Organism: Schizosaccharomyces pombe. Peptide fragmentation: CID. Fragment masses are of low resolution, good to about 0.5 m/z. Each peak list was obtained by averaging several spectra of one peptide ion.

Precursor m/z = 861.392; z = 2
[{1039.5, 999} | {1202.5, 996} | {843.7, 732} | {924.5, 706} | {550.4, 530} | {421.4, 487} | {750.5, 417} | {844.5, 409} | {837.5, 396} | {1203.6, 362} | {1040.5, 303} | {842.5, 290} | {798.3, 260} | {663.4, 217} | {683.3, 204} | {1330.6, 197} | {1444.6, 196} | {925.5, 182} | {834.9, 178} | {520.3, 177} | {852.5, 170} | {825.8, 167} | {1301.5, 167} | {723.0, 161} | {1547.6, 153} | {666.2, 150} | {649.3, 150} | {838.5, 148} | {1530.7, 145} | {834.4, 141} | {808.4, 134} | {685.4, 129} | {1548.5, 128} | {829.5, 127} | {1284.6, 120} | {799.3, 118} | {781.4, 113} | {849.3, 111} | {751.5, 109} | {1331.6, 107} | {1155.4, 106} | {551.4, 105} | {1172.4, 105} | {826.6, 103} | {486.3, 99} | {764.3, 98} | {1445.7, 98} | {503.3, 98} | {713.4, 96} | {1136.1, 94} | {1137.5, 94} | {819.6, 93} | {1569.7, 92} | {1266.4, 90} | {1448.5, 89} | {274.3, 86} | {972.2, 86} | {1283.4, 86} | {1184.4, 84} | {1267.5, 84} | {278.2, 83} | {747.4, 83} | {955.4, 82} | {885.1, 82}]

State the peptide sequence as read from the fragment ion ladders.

Neutral mass 1720.769 Da (precursor m/z 861.392, 2+).

Starting from water plus a proton (19.018), the y series reads from the C-terminus:
y2 274.3: +255.3 = maybe R + V; order not shown
y3 421.4: +147.1 = F
y4 550.4: +129.0 = E
y5 663.4: +113.0 = L/I
y6 750.5: +87.1 = S
y7 837.5: +87.0 = S
y8 924.5: +87.0 = S
y9 1039.5: +115.0 = D
y10 1202.5: +163.0 = Y
y11 1330.6: +128.1 = K/Q
y12 1444.6: +114.0 = N
Between the last y ion and the whole peptide (MH+): 277.2 = maybe N + Y; order not shown

The b series goes from the N-terminus, and its starting value is a proton (1.007):
b2 278.2: +277.2 = maybe N + Y; order not shown
b ion 683.3: +405.1 = a stretch that the mass alone does not identify
b ion 798.3: +115.0 = D
b ion 1172.4: +374.1 = a stretch that the mass alone does not identify
b ion 1301.5: +129.1 = E
b ion 1448.5: +147.0 = F
b ion 1547.6: +99.1 = V
What remains between the final b ion and the whole peptide (MH+, less water)? 156.2 = R

Together the steps give (277.2 Da)N(K/Q)YDSSSLEFVR, with each open stretch written as its mass. Any L could be I.

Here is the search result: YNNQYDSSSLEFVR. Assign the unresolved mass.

Gap 277.2 -> YN (277.106)
The peptide's calculated mass is 1720.769 Da.

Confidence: 0.99
Peaks accounted for:
- y2, 274.3
- y3, 421.4
- y4, 550.4
- y5, 663.4
- y6, 750.5
- y7, 837.5
- y8, 924.5
- y9, 1039.5
- y10, 1202.5
- y11, 1330.6
- y12, 1444.6
- y12²⁺, 723.0
- b2, 278.2
- b5, 683.3
- b6, 798.3
- b10, 1172.4
- b11, 1301.5
- b12, 1448.5
- b13, 1547.6
- b4-NH3, 503.3
- b5-NH3, 666.2
- b6-NH3, 781.4
- b8-NH3, 955.4
- b10-NH3, 1155.4
- b11-NH3, 1284.6
- b13-NH3, 1530.7
- b4 or y9²⁺, 520.3
- prec-H2O²⁺, 852.5
- y4 iso1, 551.4
- y6 iso1, 751.5
- b6 iso1, 799.3
- y7 iso1, 838.5
- y8 iso1, 925.5
- y9 iso1, 1040.5
- y10 iso1, 1203.6
- y11 iso1, 1331.6
- y12 iso1, 1445.7
- b13 iso1, 1548.5